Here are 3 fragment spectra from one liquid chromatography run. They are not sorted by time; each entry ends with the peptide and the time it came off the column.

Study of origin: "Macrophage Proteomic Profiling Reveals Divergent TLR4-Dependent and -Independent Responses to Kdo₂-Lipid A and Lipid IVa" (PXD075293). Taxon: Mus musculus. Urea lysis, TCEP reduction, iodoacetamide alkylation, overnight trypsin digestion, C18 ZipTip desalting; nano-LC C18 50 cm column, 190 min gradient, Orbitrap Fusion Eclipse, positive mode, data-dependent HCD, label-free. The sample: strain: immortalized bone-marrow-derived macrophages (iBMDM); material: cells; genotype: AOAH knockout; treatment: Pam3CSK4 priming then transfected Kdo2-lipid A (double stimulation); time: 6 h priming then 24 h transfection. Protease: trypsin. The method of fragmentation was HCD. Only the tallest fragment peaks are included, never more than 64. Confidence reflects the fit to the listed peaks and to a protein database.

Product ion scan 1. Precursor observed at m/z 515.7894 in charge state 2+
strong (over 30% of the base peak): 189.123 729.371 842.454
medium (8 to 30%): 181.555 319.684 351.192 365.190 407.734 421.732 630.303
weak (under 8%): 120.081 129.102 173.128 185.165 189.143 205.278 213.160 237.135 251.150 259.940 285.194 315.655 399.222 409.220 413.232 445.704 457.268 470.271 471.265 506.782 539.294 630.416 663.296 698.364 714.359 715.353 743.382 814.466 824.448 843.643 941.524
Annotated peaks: 842.454 -> b9+; 729.371 -> b8+; 189.123 -> y2+; 365.190 -> b8++; 421.732 -> b9++; 630.303 -> b7+; 315.655 -> b7++; 213.160 -> int. VL; 471.265 -> b10++; 185.165 -> int. VL-CO; 941.524 -> b10+; 814.466 -> a9+; 470.271 -> b6+; 824.448 -> b9-H2O+; 285.194 -> b3+; 506.782 -> parent-H2O++
Peptide candidates:
- KGVGGAC(cam)VLVA | very strong
tR = 62.0 min

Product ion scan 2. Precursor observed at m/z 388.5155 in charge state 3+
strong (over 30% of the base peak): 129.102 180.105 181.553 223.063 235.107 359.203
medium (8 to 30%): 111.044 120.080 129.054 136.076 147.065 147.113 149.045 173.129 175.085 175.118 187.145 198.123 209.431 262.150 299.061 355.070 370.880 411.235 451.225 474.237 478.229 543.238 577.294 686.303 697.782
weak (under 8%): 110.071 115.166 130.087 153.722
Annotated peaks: 359.203 -> y3+; 235.107 -> a2+; 180.105 -> y3++; 262.150 -> y2+; 120.080 -> F immonium; 451.225 -> y8++; 478.229 -> b4+; 175.118 -> y1+; 686.303 -> y6+
Peptide candidates:
- DFKSPDDPSR | very strong
tR = 40.5 min

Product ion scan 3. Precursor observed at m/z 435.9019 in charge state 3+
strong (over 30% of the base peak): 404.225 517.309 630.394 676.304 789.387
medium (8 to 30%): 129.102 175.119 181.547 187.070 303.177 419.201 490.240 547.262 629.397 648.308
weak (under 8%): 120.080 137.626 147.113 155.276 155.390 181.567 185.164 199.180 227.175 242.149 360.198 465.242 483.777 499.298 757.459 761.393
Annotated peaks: 676.304 -> b6+; 404.225 -> y3+; 517.309 -> y4+; 789.387 -> b7+; 630.394 -> y5+; 547.262 -> b5+; 175.119 -> y1+; 490.240 -> b4+; 187.070 -> int. DA; 419.201 -> b3+; 648.308 -> a6+; 303.177 -> y2+; 199.180 -> int. LI-CO; 761.393 -> a7+; 120.080 -> F immonium; 227.175 -> int. LI; 499.298 -> y4-H2O+
Peptide candidates:
- RFDAGELITQR | very strong
tR = 68.1 min